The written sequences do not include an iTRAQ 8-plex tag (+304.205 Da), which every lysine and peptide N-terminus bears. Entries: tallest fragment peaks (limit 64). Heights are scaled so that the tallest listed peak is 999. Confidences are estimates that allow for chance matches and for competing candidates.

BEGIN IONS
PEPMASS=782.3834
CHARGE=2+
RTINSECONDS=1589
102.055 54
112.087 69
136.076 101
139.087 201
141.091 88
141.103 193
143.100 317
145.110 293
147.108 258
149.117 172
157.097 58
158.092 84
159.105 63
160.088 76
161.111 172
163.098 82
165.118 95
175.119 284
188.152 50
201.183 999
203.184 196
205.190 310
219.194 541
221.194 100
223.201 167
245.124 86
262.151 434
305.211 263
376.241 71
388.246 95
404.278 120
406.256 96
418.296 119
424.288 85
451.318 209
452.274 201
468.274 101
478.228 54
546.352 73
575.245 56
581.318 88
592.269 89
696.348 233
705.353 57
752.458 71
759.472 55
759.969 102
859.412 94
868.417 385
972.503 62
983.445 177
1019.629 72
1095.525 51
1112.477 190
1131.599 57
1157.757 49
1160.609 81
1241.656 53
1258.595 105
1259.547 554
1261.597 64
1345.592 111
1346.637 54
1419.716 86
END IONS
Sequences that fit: {"FEDYLNSESR": "very high"}
Modifications: only the fixed ones | Calculated monoisotopic mass: 1562.7520 Da | Mass error: +0.2 ppm | Matched intensity: 31% | Bonds covered: 8 of 9 | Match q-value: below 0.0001 | Precursor neutral mass: 1562.752 Da | Residues the ladder does not order: S7-E8
Fragment annotation: 262.151 (y2), 868.417 (y7), 175.119 (y1), 305.211 (cleaved tag), 696.348 (b3), 452.274 (b1), 1112.477 (y9), 983.445 (y8), 136.076 (imm Y), 859.412 (b4), 592.269 (y5), 581.318 (b2), 245.124 (y2-NH3), 424.288 (a1), 158.092 (y1-NH3), 112.087 (imm R-NH3), 972.503 (b5), 705.353 (y6), 575.245 (y5-NH3), 102.055 (imm E), 478.228 (y4)

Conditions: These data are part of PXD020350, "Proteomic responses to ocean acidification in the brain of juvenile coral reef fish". The specimen is from Acanthochromis polyacanthus. Sample conditions: material: whole brain; time: juvenile, 5 weeks old; extract: protein, tryptic peptides, SCX fractionated; mixed channels: control and elevated CO2 (short-term, long-term, inter-generational) for sensitive and tolerant parental phenotypes. Proteins were digested with trypsin. Instrument = Q Exactive HF.